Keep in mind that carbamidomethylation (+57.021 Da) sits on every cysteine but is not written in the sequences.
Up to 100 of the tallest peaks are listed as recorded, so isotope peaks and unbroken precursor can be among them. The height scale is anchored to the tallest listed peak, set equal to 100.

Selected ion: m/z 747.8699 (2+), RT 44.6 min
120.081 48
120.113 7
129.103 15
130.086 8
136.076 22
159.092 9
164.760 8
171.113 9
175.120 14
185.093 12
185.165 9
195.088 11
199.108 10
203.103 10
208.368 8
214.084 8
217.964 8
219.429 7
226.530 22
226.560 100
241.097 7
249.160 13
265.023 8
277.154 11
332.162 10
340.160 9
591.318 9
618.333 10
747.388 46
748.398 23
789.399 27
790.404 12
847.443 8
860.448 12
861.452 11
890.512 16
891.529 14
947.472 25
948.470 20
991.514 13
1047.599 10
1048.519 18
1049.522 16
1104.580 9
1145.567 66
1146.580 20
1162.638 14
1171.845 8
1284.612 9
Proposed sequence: TTFPTSAGNPQFAR
Certainty: 0.99
PTMs: none
Molecular formula: C66H99N19O21
Theoretical neutral mass: 1493.7263 Da
Mass error: -0.7 ppm
Share of listed intensity explained: 39%
Backbone bonds with an ion: 8 of 13
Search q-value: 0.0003
Precursor neutral mass: 1493.725 Da
Identified fragments:
- y1, 175.12
- y5, 618.33
- y7, 789.40
- y8, 860.45
- y9, 947.47
- y10, 1048.52
- y11, 1145.57
- b2, 203.10
- b2-H2O, 185.09
- b3-H2O, 332.16
- internal NPQ, 340.16
- immonium F, 120.08
- y7 M+1, 790.40
- y8 M+1, 861.45
- y9 M+1, 948.47
- y10 M+1, 1049.52

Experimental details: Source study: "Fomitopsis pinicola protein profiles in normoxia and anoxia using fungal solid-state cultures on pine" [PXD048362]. Taxonomy: Fomitopsis pinicola. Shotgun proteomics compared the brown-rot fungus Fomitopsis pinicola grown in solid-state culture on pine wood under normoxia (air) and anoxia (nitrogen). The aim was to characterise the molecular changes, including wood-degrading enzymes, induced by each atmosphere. Proteolysis was carried out with trypsin. Measured on Orbitrap Exploris 480.